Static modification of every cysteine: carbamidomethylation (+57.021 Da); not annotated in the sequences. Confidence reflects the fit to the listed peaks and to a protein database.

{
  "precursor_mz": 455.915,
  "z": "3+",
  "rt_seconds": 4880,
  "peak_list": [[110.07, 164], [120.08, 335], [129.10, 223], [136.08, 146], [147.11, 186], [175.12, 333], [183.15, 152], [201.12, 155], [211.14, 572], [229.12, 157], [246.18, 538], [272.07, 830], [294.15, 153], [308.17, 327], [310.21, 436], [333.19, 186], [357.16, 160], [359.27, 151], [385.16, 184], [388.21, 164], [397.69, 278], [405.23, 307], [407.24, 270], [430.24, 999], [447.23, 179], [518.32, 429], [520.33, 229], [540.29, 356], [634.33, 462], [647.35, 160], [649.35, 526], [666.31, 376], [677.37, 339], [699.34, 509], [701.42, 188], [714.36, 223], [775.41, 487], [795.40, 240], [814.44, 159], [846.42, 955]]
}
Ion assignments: y4 at 430.24; y8 at 846.42; y6 at 634.33; immonium F at 120.08; y1 at 175.12; int IGH at 308.17; b4 at 407.24; b5 at 520.33; y3 at 333.19; immonium H at 110.07
Interpretation: VIGHIPDGFPSAR
Match confidence: high
Not ruled out: none
Mods: none
Formula: C62H96N18O17
Share of listed intensity explained: 32%
Measured neutral mass: 1364.723 Da

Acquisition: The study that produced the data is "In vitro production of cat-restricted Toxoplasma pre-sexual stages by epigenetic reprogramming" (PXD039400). Species in the dataset: Homo sapiens and Toxoplasma gondii RH. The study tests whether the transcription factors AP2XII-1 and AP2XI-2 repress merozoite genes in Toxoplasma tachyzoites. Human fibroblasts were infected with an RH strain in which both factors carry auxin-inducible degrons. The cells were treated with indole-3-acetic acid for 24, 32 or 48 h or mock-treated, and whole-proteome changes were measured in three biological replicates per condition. Conditions of this sample: strain: RH AP2XII-1 mAID / AP2XI-2 mAID; material: infected human foreskin fibroblast cells; genotype: AP2XII-1 and AP2XI-2 conditional double knockdown (auxin-inducible degron); treatment: indole-3-acetic acid (AP2 depletion); time: 48 h; medium: DMEM with 10% fetal bovine serum. The protease here was trypsin. Spectra were acquired on Q Exactive HF.